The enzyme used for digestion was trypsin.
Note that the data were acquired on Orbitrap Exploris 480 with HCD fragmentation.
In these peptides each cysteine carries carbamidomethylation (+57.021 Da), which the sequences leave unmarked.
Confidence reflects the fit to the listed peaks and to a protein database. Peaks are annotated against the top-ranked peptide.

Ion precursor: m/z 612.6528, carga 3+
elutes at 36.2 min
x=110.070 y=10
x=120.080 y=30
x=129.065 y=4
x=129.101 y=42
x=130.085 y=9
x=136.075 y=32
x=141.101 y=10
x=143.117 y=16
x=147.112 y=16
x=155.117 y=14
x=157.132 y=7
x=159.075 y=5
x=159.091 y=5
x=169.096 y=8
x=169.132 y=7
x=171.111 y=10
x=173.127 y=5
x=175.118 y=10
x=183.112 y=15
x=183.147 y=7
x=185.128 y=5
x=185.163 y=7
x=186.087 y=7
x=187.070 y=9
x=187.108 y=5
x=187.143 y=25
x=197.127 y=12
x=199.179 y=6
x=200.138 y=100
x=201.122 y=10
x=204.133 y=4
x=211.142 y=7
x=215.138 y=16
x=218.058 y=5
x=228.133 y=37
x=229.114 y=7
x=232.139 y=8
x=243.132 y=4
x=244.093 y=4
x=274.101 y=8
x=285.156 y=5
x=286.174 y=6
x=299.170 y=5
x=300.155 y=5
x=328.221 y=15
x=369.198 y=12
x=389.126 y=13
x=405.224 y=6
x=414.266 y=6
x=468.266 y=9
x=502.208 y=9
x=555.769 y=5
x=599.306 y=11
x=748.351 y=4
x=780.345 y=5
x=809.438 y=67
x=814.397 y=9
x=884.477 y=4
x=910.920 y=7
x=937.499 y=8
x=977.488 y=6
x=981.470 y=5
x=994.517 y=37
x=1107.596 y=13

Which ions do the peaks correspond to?
175.12,y1
232.14,y2
369.20,y3
468.27,y4
599.31,y5
300.16,y5++
809.44,y7
405.22,y7++
937.50,y8
994.52,y9
1107.60,y10
228.13,b2
977.49,y9-NH3
200.14,a2
143.12,int. IG-CO
159.08,int. GE-CO
171.11,int. IG
183.15,int. PL-CO
186.09,int. GQ
187.07,int. GE
211.14,int. PL
215.14,int. EI-CO
243.13,int. EI
274.10,int. SGE
299.17,int. IGQ
389.13,int. DSGE
110.07,imm. H

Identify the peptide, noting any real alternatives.
NIIDSGEIGQPLMVHGR - firm

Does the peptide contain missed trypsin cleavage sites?
No, none.

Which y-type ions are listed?
y1, y2, y3, y4, y5, y7, y8, y9 and y10.

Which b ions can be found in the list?
b2.

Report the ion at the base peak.
Assignment for m/z 200.138: a2, i.e. the first 2 residues (NI), charge 1+, minus CO.